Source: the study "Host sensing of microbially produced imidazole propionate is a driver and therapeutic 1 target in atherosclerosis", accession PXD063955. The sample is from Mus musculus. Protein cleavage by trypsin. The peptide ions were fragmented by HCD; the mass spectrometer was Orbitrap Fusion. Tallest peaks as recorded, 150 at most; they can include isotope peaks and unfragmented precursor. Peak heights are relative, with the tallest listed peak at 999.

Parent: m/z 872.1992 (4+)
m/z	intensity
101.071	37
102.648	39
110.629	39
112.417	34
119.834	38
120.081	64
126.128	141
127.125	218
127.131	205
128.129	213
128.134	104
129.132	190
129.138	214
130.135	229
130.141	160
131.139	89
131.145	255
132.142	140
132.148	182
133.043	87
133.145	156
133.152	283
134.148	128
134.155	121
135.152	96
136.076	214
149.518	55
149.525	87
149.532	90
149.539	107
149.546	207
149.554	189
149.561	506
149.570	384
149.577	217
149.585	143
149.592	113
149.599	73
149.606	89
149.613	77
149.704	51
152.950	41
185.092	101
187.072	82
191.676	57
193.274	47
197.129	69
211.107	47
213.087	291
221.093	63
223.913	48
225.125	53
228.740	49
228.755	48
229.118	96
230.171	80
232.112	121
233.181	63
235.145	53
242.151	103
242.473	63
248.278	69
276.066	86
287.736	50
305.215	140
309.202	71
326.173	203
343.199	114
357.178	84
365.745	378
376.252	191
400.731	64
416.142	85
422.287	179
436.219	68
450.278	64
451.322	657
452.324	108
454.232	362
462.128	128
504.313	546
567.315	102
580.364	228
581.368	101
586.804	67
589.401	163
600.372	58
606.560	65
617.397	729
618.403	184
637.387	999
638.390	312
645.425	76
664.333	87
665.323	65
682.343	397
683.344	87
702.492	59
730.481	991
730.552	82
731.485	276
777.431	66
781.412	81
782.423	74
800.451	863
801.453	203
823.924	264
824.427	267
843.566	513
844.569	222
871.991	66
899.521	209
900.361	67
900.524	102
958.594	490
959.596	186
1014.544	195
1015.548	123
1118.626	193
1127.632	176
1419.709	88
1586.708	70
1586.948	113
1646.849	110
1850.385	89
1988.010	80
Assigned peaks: 637.387 y3, 730.481 b4, 800.451 y4, 617.397 b3, 451.322 y1, 504.313 b2, 843.566 b5, 958.594 b6, 682.343 internal PDLQLD, 454.232 internal PDLQ, 638.390 y3 iso1, 213.087 internal PD, 133.152 reporter ion, 731.485 b4 iso1, 131.145 reporter ion, 130.135 reporter ion, 580.364 y2, 844.569 b5 iso1, 127.125 reporter ion, 129.138 reporter ion, 136.076 Imm-Y, 128.129 reporter ion, 899.521 y5, 127.131 reporter ion, 801.453 y4 iso1, 326.173 internal PDL, 1014.544 y6, 1118.626 b7, 376.252 b1, 129.132 reporter ion, 959.596 b6 iso1, 618.403 b3 iso1, 132.148 reporter ion, 1127.632 y7, 589.401 a3, 130.141 reporter ion, 133.145 reporter ion, 126.128 reporter ion, 132.142 reporter ion, 305.215 whole tag, 134.148 reporter ion, 462.128 internal DC[Carbamidomethyl]GE, 1015.548 y6 iso1, 134.155 reporter ion, 1646.849 b12, 452.324 y1 iso1, 128.134 reporter ion, 242.151 internal QI, 900.524 y5 iso1, 567.315 internal PDLQL, 185.092 internal PD-CO, 581.368 y2 iso1, 229.118 internal LD, 135.152 reporter ion, 131.139 reporter ion, 1419.709 b10, 133.043 Imm-C(cam), 683.344 internal PDLQLD iso1, 276.066 internal DC[Carbamidomethyl], 416.142 internal GEDN, 357.178 internal DLQ, 187.072 internal GE, 197.129 internal VP, 400.731 y4^2, 221.093 internal YG, 600.372 b3-NH3, 101.071 Imm-Q
Candidate peptides:
1. [TMTpro]-AQILLDC[Carbamidomethyl]GEDNIC[Carbamidomethyl]VPDLQLDVYGEK[TMTpro], confident, 99%
Modifications: a TMTpro tag on the N-terminus, carbamidomethylation on C7, carbamidomethylation on C13 and a TMTpro tag on K25 | Chemical formula: C139[13C]14H247N33[15N]4O50S2 | Mass error: -1.1 ppm | Matched intensity: 71% | Bonds covered: 16 of 24 | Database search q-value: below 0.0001 | Neutral mass: 3484.768 Da | Order not fixed by the main ion series: G8-D10, N11-I12, C13-Q18